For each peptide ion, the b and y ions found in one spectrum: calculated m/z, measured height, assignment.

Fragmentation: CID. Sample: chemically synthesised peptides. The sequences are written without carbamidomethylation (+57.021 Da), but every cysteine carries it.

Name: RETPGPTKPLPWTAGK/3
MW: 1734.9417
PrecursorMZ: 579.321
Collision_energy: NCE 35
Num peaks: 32
204.1343 3 y2
275.1714 3 y3
286.1510 3 b2
330.1792 3 y6^2
370.1903 3 b7^2
376.2191 5 y4
387.1987 26 b3
435.2476 9 y8^2
482.7642 5 b9^2
484.2514 1 b4
499.2951 7 y9^2
539.3062 7 b10^2
541.2729 28 b5
549.8190 3 y10^2
562.2984 3 y5
598.3453 2 y11^2
626.8561 2 y12^2
638.3256 2 b6
659.3511 44 y6
675.3824 3 y13^2
680.8723 3 b12^2
725.9062 3 y14^2
731.3961 3 b13^2
739.3734 58 b7
766.9146 7 b14^2
772.4352 6 y7
790.4276 2 y15^2
795.4254 6 b15^2
867.4683 25 b8
869.4880 100 y8
997.5829 2 y9
1098.6306 1 y10

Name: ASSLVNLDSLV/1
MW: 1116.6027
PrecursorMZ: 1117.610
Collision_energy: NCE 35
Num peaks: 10
458.2609 3 b5
572.3038 3 b6
660.3563 11 y6
685.3879 16 b7
759.4247 4 y7
800.4149 21 b8
872.5088 2 y8
887.4469 16 b9
959.5408 4 y9
1000.5309 100 b10

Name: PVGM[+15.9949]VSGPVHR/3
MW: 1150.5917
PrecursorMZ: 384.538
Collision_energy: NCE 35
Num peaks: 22
156.5926 3 y2^2
175.1190 10 y1
197.1284 18 b2
254.6532 64 y4^2
283.1639 47 y5^2
312.1779 25 y2
326.6799 23 y6^2
376.2141 8 y7^2
401.1853 18 b4
411.2463 15 y3
449.7318 4 y8^2
478.2426 100 y9^2
489.2473 11 b10^2
500.2537 31 b5
508.2990 43 y4
527.7767 51 y10^2
565.3205 67 y5
587.2858 9 b6
644.3073 14 b7
652.3525 18 y6
751.4210 5 y7
840.4284 2 b9

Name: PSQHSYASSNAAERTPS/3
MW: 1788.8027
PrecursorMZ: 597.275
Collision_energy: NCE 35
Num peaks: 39
203.1026 12 y2
225.6084 1 b4^2
304.1503 2 y3
313.1506 2 b3
330.6692 3 y6^2
350.6561 2 b6^2
366.1878 2 y7^2
386.1747 5 b7^2
423.2092 2 y8^2
429.6907 3 b8^2
450.2096 5 b4
460.2514 15 y4
466.7253 6 y9^2
473.2067 7 b9^2
510.2412 5 y10^2
530.2281 32 b10^2
537.2416 6 b5
565.7467 69 b11^2
589.2940 44 y5
627.2914 2 y12^2
660.3311 69 y6
665.7866 16 b13^2
670.8075 3 y13^2
700.3049 5 b6
731.3682 19 y7
739.3369 2 y14^2
743.8371 10 b14^2
771.3420 10 b7
794.3610 100 b15^2
803.3662 2 y15^2
842.8873 3 b16^2
845.4112 9 y8
846.8823 4 y16^2
858.3741 6 b8
932.4432 3 y9
945.4061 5 b9
1019.4752 2 y10
1059.4490 2 b10
1130.4861 1 b11

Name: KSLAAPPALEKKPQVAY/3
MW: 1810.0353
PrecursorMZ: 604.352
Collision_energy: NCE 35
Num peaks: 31
182.0812 1 y1
253.1183 2 y2
284.6763 2 b6^2
333.2027 2 b7^2
368.7213 1 b8^2
400.2554 2 b4
417.2476 4 y7^2
425.2633 2 b9^2
471.2926 9 b5
481.7689 1 y8^2
538.3110 8 y9^2
568.3453 5 b6
577.2980 5 y5
617.8795 2 b12^2
670.8823 41 y12^2
705.3930 5 y6
706.4008 17 y13^2
730.4352 4 b14^2
736.4352 17 b8
741.9194 18 y14^2
779.9694 8 b15^2
798.4614 31 y15^2
815.4880 11 b16^2
833.4880 9 y7
841.9774 100 y16^2
849.5193 4 b9
962.5306 3 y8
978.5618 3 b10
1075.6146 1 y9
1243.7045 1 y11
1340.7573 2 y12

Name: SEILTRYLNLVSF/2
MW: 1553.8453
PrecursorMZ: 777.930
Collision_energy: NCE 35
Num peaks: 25
253.1183 13 y2
352.1867 8 y3
465.2708 4 y4
488.7767 1 b8^2
506.2847 2 y8^2
544.2977 2 b5
545.7982 7 b9^2
556.8086 2 y9^2
579.3137 12 y5
602.3402 60 b10^2
613.3506 2 y10^2
651.8745 100 b11^2
669.8926 2 y11^2
692.3978 5 y6
695.3904 51 b12^2
700.3988 5 b6
734.4139 8 y12^2
855.4611 3 y7
863.4622 4 b7
976.5462 31 b8
1011.5622 2 y8
1090.5891 18 b9
1112.6099 3 y9
1203.6732 35 b10
1302.7416 39 b11

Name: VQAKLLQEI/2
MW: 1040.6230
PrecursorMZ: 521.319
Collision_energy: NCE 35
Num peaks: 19
228.1343 39 b2
261.1445 12 y2
299.1714 10 b3
372.2367 6 y6^2
389.2031 17 y3
391.2502 4 b7^2
407.7553 4 y7^2
427.2664 5 b4
455.7715 76 b8^2
471.7846 14 y8^2
502.2871 6 y4
540.3504 7 b5
615.3712 6 y5
653.4344 25 b6
743.4662 17 y6
781.4930 47 b7
814.5033 100 y7
910.5356 14 b8
942.5618 1 y8

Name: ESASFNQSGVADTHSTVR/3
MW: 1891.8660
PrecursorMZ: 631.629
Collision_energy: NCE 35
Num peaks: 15
350.6905 3 y6^2
408.2039 6 y7^2
443.7225 20 y8^2
462.2671 2 y4
493.2567 3 y9^2
522.2195 13 b5
565.2834 28 y11^2
599.3260 1 y5
686.3342 100 y13^2
759.8684 75 y14^2
803.3844 34 y15^2
815.4006 1 y7
838.9030 21 y16^2
882.4190 1 y17^2
886.4377 1 y8